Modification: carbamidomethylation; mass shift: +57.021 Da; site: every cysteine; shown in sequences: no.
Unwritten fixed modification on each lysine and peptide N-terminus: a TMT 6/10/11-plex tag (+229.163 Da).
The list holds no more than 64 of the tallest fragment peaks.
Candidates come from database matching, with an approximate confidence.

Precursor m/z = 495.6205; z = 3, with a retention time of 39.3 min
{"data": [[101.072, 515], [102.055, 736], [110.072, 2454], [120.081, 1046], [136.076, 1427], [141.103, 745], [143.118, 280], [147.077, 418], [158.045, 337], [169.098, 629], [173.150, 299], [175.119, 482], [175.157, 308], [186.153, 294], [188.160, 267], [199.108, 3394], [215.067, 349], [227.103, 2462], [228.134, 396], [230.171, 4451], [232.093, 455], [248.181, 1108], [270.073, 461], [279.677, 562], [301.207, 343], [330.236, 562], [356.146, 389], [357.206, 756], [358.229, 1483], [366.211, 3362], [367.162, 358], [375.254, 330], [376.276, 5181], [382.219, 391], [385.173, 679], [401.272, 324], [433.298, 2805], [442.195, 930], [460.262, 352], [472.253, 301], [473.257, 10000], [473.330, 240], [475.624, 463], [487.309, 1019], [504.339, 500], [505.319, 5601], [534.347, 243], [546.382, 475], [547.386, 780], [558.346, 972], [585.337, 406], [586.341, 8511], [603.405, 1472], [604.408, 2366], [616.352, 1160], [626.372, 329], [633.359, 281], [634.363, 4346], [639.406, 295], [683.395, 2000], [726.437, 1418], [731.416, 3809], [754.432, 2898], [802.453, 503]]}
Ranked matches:
#1 QDLPAPEEK | 0.90
Modifications: only the fixed ones | Calculated monoisotopic mass: 1483.8288 Da | Error: +7.3 ppm | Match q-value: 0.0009 | Protein match: Heat shock protein 4b (HSPA4, A0A669EYP9) | Position in protein: 225-233 | Precursor neutral mass: 1483.840 Da | Order taken from the database: none
Fragment assignments:
ion	m/z
immonium Q	101.072
immonium E	102.055
internal-PA-CO	141.103
internal-PA	169.098
internal-PE-CO	199.108
internal-PE	227.103
intact tag	230.171
a1	330.236
internal-PEE	356.146
y4-H2O²⁺	357.206
b1	358.229
y4²⁺	366.211
y1	376.276
b2	473.257
y2-H2O	487.309
y2	505.319
a3	558.346
b3	586.341
y3-H2O	616.352
y3	634.363
b4	683.395
a5	726.437
y4	731.416
b5	754.432
y5	802.453

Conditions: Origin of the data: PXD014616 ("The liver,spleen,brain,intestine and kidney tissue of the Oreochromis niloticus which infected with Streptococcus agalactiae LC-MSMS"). Species sampled: Oreochromis niloticus niloticus. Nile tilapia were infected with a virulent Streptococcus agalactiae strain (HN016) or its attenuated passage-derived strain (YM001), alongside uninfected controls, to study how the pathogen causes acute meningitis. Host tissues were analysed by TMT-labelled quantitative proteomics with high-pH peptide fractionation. The protein sample was treated with trypsin for digestion. Spectra were acquired by HCD fragmentation; the instrument was Q Exactive.